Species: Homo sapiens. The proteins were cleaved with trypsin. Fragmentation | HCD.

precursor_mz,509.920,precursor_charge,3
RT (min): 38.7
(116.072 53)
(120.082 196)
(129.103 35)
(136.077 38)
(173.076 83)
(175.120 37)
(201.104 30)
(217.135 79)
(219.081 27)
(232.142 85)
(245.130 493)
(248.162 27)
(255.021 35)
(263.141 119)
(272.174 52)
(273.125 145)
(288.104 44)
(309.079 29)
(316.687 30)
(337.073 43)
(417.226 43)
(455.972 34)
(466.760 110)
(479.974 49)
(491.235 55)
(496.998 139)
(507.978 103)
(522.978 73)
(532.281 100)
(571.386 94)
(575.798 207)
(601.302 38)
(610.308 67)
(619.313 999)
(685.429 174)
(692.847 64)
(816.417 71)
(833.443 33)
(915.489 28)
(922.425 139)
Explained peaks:
175.120,y1
272.174,y2
316.687,y5(2+)
833.443,y7
417.226,y7(2+)
466.760,y8(2+)
532.281,y9(2+)
575.798,y10(2+)
619.313,y11(2+)
692.847,y12(2+)
816.417,y7-17
915.489,y8-17
610.308,y11-18(2+)
273.125,b2-18
116.072,a1
263.141,a2
219.081,internal SM
120.082,imm F
Putative peptide: (ac)-TFSSMVSNGFRPR
P(correct): 0.99
Elemental formula: C66H102N20O20S
Bonds covered: 9 of 12
From protein: Transferrin receptor protein 2 (TFR2, Q9UP52)
Location: 456-468
Species: Homo sapiens
Order taken from the database: S7-N8, G9-R11